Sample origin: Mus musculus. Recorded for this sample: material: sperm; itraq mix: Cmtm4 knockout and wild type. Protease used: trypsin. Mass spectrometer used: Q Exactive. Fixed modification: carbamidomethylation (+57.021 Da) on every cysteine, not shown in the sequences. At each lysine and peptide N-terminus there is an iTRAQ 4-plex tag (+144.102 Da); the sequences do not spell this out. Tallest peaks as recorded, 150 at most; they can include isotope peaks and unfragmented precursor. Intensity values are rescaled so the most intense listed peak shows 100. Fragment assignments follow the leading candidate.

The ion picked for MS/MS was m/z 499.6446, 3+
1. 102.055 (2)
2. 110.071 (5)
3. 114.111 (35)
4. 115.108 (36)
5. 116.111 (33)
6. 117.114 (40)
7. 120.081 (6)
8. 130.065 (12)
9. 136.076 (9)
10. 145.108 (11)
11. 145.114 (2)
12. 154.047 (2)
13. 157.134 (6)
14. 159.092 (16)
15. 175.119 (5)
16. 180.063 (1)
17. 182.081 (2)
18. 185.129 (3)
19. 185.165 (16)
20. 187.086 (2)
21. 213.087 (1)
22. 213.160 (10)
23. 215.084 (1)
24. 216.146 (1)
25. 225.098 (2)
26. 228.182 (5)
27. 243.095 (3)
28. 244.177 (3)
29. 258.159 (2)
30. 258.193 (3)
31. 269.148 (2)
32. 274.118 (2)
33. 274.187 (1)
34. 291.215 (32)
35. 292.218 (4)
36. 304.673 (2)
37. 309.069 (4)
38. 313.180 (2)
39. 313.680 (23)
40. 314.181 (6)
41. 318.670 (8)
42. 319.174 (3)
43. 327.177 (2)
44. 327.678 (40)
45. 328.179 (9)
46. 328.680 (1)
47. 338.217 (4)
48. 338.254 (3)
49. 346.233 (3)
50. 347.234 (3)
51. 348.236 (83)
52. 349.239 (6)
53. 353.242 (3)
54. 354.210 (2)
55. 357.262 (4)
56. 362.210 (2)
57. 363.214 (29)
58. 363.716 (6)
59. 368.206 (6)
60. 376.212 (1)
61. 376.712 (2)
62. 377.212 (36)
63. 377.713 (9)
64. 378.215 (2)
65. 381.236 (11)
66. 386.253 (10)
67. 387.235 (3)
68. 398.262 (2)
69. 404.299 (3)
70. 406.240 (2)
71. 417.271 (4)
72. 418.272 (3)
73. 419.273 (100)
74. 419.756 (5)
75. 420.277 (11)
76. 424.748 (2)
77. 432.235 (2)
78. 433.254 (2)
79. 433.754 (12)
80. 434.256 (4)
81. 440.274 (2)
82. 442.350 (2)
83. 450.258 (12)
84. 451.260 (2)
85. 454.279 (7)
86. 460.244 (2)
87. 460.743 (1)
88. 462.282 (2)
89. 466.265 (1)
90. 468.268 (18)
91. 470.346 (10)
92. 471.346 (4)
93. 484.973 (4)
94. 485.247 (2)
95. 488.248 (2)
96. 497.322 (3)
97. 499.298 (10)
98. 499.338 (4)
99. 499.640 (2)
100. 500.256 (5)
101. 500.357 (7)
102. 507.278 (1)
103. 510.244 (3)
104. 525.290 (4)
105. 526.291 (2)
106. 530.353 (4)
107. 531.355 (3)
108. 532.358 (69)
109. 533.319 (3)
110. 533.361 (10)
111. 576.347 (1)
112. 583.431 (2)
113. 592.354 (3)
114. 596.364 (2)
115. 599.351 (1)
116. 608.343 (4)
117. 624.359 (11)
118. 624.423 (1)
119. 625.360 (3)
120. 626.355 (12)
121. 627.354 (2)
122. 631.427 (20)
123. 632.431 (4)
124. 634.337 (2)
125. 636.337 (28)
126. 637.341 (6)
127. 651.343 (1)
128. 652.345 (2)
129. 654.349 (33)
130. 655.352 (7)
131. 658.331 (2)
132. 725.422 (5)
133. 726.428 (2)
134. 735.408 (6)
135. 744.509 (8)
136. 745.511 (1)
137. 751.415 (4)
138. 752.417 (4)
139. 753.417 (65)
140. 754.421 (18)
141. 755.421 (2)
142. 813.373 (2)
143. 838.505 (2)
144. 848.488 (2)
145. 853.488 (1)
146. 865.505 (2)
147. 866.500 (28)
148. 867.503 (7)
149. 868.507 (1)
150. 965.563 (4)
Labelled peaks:
- 291.22: y1
- 348.24: y2
- 419.27: y3
- 532.36: y4
- 631.43: y5
- 744.51: y6
- 244.18: b1
- 381.24: b2
- 468.27: b3
- 654.35: b4
- 327.68: b4++
- 753.42: b5
- 377.21: b5++
- 866.50: b6
- 433.75: b6++
- 965.56: b7
- 274.19: y1-NH3
- 450.26: b3-H2O
- 636.34: b4-H2O
- 318.67: b4-H2O++
- 735.41: b5-H2O
- 368.21: b5-H2O++
- 848.49: b6-H2O
- 424.75: b6-H2O++
- 353.24: a2
- 440.27: a3
- 626.36: a4
- 725.42: a5
- 838.51: a6
- 157.13: int. LA-CO
- 185.13: int. LA
- 185.17: int. VL-CO
- 213.16: int. VL
- 225.10: int. HS
- 274.12: int. SW
- 510.24: int. HSWV
- 110.07: immonium H
- 159.09: immonium W
- 145.11: whole tag
- 114.11: reporter
- 115.11: reporter
- 116.11: reporter
- 117.11: reporter
- 292.22: y1 iso1
- 319.17: b4-H2O++ iso1
- 328.18: b4++ iso1
- 328.68: b4++ iso2
- 349.24: y2 iso1
- 377.71: b5++ iso1
- 378.22: b5++ iso2
- 420.28: y3 iso1
- 434.26: b6++ iso1
- 451.26: b3-H2O iso1
- 533.36: y4 iso1
- 627.35: a4 iso1
- 632.43: y5 iso1
- 637.34: b4-H2O iso1
- 655.35: b4 iso1
- 726.43: a5 iso1
- 745.51: y6 iso1
- 754.42: b5 iso1
- 755.42: b5 iso2
- 867.50: b6 iso1
- 868.51: b6 iso2
Peptide matches: {"VHSWVLVLAGK": "almost certain, 99%"}
Monoisotopic mass: 1495.9119 Da
Error: +0.1 ppm
Explained intensity: 75%
Backbone bonds with an ion: 10 of 10
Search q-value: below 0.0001
Source protein: Dynein regulatory complex subunit 7 (Drc7, Q6V3W6)
Protein positions: 302-312
Taxon: Mus musculus
Neutral mass: 1495.912 Da
Order not shown by the fragments: none